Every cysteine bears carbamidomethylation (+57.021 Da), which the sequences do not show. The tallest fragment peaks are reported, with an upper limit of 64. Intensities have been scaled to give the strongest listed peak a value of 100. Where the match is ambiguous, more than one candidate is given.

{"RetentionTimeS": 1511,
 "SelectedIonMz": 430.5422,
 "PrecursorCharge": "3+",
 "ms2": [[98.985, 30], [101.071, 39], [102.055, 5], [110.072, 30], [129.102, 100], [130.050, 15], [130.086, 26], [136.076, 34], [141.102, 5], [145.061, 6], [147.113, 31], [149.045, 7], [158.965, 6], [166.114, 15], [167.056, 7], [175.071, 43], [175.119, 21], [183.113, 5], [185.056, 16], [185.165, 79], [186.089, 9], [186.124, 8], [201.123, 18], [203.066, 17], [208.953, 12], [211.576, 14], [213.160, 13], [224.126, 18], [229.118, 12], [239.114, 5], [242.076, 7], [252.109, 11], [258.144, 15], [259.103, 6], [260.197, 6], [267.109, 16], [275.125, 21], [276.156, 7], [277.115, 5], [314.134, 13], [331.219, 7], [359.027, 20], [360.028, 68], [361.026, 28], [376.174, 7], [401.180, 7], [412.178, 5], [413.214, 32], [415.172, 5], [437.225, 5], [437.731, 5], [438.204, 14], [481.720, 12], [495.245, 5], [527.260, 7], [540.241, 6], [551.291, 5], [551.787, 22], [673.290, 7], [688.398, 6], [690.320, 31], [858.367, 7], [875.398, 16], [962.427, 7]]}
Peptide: VLDSGQYNHEK
Confidence in the match: very strong, 99%
Other contenders: -
Modified residues: none
Formula: C55H84N16O20
Error: -0.0 ppm
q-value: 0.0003
Neutral mass: 1288.605 Da
Residues whose order the peaks leave open: V1-L2, G5-Q6
Ions assigned:
| m/z | ion |
|---|---|
| 101.071 | imm. Q |
| 102.055 | imm. E |
| 110.072 | imm. H |
| 129.102 | y1-18 |
| 130.086 | y1-17 |
| 136.076 | imm. Y |
| 147.113 | y1 |
| 185.165 | a2 |
| 213.160 | b2 |
| 258.144 | y2-18 |
| 276.156 | y2 |
| 401.180 | y6-17^2+ |
| 413.214 | y3 |
| 415.172 | YNH internal |
| 438.204 | y7^2+ |
| 481.720 | y8^2+ |
| 527.260 | y4 |
| 673.290 | y5-17 |
| 690.320 | y5 |
| 858.367 | y7-17 |
| 875.398 | y7 |
| 962.427 | y8 |

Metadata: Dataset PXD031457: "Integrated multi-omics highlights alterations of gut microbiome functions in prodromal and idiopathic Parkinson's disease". enzyme=trypsin. Run on Q Exactive HF.